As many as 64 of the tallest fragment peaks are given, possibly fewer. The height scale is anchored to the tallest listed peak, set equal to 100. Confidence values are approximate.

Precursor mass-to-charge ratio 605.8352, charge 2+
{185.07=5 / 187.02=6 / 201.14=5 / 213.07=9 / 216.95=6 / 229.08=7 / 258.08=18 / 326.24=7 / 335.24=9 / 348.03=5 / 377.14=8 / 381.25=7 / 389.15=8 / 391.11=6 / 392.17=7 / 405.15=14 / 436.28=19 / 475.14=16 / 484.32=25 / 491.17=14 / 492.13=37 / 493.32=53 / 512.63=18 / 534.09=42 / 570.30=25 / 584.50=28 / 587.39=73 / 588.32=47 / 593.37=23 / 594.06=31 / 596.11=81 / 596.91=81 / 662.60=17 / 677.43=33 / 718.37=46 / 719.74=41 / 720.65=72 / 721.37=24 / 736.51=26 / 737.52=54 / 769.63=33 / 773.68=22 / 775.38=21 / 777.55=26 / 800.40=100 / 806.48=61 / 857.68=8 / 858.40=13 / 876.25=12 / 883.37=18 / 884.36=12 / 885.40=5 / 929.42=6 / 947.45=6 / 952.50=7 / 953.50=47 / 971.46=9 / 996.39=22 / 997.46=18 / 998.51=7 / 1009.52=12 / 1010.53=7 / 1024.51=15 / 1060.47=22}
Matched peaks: 335.24 [y3], 436.28 [y4], 493.32 [y5], 677.43 [y7], 806.48 [y8], 953.50 [y9], 1024.51 [y10], 187.02 [b2], 258.08 [b3], 405.15 [b4], 534.09 [b5], 718.37 [b7], 775.38 [b8], 876.25 [b9], 947.45 [b10], 1060.47 [b11], 858.40 [b9-H2O], 929.42 [b10-H2O], 377.14 [a4], 596.91 [precursor-H2O++]
Match: DAAFEALGTALK[Label:2H(4)]
Assignment confidence: very high
Modified residues: a SILAC label on K12
Chemical formula: C54H83[2H]4N13O18
Mass error: +1.3 ppm
Matched intensity: 34%
Cleavages seen: 9 of 11
Species: Homo sapiens

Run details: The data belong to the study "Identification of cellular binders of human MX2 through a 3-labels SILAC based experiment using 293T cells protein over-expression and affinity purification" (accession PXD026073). The material is from Homo sapiens. Sample details: strain: 293T; material: cell lysate; extract: streptavidin affinity purification. Peptides were generated by digestion with trypsin. Spectra from LTQ Orbitrap Velos. Fragment masses are of low resolution, good to about 0.5 m/z.